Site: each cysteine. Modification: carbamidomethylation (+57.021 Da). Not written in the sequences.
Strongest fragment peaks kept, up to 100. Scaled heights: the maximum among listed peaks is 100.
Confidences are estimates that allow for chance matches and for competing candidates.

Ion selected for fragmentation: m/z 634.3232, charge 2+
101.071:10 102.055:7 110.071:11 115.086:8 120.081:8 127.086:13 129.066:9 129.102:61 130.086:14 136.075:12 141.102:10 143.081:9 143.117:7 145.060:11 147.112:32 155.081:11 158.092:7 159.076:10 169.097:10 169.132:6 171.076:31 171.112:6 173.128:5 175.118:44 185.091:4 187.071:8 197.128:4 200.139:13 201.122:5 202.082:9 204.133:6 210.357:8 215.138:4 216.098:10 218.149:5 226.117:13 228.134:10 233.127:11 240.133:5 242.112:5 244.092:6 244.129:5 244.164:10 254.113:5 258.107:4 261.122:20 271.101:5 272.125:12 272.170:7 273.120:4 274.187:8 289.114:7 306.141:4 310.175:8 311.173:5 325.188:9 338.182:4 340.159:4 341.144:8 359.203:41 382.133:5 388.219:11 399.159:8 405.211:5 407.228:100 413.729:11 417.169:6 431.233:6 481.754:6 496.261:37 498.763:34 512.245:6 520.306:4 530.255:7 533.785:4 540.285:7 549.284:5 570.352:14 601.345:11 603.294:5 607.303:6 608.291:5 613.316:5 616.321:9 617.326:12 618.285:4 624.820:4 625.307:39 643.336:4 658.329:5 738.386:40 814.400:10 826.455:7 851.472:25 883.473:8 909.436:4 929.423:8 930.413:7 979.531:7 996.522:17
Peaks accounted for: 101.071: immonium Q | 102.055: immonium E | 110.071: immonium H | 145.060: b(2) | 158.092: y(1)-NH3 | 175.118: y(1) | 202.082: b(3) | 271.101: b(4)-H2O | 273.120: internal GSQ | 289.114: b(4) | 359.203: y(3) | 399.159: b(5)-H2O | 417.169: b(5) | 481.754: y(8)-NH3 2+ | 496.261: y(4) | 512.245: b(6)-H2O | 530.255: b(6) | 533.785: y(9) 2+ | 625.307: y(5) | 643.336: b(7) | 738.386: y(6) | 851.472: y(7) | 909.436: b(9) | 979.531: y(8)
Call: SGGSQLLEHPSR, probability 0.99
PTMs: none
Molecular formula: C52H86N18O19
Calculated monoisotopic mass: 1266.6317 Da
Error: +0.1 ppm
Bonds covered: 9 of 11
Protein: Dentin matrix acidic phosphoprotein 1 (DMP1, Q13316)
Protein positions: 254-265
Species: Homo sapiens
Order not fixed by the main ion series: S1-G2, P10-S11

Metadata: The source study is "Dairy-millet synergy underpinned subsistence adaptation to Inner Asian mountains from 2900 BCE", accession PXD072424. Species: Homo sapiens. Recorded for this sample: material: dental calculus; extract: EDTA demineralization, FASP tryptic digest. The peptides come from proteins digested with trypsin. The instrument used was Q Exactive HF.